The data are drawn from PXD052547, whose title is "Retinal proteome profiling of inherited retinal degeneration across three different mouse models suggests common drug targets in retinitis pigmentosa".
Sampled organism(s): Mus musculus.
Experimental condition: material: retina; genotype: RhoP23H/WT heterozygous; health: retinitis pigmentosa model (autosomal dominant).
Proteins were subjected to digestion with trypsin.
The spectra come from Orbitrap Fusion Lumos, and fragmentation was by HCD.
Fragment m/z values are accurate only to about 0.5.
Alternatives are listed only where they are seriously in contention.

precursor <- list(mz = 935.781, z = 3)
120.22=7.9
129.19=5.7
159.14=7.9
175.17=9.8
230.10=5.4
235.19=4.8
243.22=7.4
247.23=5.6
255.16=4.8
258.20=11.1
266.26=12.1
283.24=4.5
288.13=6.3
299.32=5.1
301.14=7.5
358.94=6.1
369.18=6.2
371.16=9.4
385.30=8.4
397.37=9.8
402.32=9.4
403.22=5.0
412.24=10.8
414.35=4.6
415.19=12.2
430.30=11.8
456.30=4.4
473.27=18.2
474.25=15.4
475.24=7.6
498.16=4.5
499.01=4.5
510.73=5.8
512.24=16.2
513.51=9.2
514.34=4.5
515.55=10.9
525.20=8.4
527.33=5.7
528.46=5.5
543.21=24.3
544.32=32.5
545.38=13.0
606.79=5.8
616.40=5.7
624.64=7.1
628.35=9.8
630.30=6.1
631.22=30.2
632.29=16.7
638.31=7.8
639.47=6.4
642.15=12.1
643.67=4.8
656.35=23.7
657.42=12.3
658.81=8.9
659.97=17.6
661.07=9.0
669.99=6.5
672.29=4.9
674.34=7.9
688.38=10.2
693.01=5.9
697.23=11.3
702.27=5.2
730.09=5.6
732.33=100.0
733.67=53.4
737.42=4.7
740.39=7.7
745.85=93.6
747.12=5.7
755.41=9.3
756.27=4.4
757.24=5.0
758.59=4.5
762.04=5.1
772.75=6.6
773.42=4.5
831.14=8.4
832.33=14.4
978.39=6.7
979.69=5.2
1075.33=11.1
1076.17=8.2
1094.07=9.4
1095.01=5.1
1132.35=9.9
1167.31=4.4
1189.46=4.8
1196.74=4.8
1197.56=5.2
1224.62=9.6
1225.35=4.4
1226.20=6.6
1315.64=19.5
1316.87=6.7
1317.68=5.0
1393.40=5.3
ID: GDGAELIWDKDDPPAMDFVTSAANLR with an M+1 precursor
Posterior probability: 0.40
Lower-ranked matches: GDGAELIWDKDDPPAMDFVTSAAN[Deamidated]LR (0.30)
Either deamidation, or the instrument picked a heavier isotope.
Observed mass: 2804.321 Da (M+1 peak)
Ions assigned, assuming the first: immonium F at 120.22; immonium W at 159.14; y1 at 175.17; b3 at 230.10; y2 at 288.13; b4 at 301.14; y3-17 at 385.30; y3 at 402.32; b5-18 at 412.24; y4 at 473.27; b6-18 at 525.20; y5-17 at 527.33; b6 at 543.21; y5 at 544.32; y5 iso1 at 545.38; a7 at 628.35; y6 at 631.22; b7-18 at 638.31; b7 at 656.35; b7 iso1 at 657.42; y13(2+) at 697.23; y7 at 732.33; y14(2+) at 745.85; b14(2+) at 755.41; y19(2+) at 1075.33; y11 at 1224.62; b12 or b25(2+) at 1315.64